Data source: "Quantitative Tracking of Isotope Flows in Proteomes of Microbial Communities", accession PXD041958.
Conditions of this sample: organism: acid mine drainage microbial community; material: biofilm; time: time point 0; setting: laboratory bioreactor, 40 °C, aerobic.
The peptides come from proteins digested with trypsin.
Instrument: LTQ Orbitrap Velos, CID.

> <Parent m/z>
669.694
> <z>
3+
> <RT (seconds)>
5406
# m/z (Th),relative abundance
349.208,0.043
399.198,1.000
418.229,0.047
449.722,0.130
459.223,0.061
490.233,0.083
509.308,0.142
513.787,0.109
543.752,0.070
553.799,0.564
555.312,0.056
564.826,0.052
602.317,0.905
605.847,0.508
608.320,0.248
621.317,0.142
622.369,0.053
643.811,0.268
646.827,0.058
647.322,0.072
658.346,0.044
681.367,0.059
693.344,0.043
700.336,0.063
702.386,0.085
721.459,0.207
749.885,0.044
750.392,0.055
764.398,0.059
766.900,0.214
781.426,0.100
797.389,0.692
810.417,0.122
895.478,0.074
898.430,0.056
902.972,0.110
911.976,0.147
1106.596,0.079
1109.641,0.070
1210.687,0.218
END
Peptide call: LAPGGILVSLGMTPPEGNGAR
Probability correct: 0.90
PTMs: none; Monoisotopic mass: 2006.0619 Da; Explained intensity: 50%; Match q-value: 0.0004; Observed mass: 2006.060 Da; Residues whose order the peaks leave open: L1-A2, P3-I6, S9-L10, G11-M12, P15-R21
Identified fragments:
* 700.336 = y7
* 797.389 = y8
* 399.198 = y8^2
* 898.430 = y9
* 449.722 = y9^2
* 543.752 = y11^2
* 643.811 = y13^2
* 693.344 = y14^2
* 749.885 = y15^2
* 911.976 = y19^2
* 608.320 = y19^3
* 509.308 = b6
* 721.459 = b8
* 1109.641 = b12
* 1210.687 = b13
* 902.972 = y19-18^2
* 750.392 = y15^2 M+1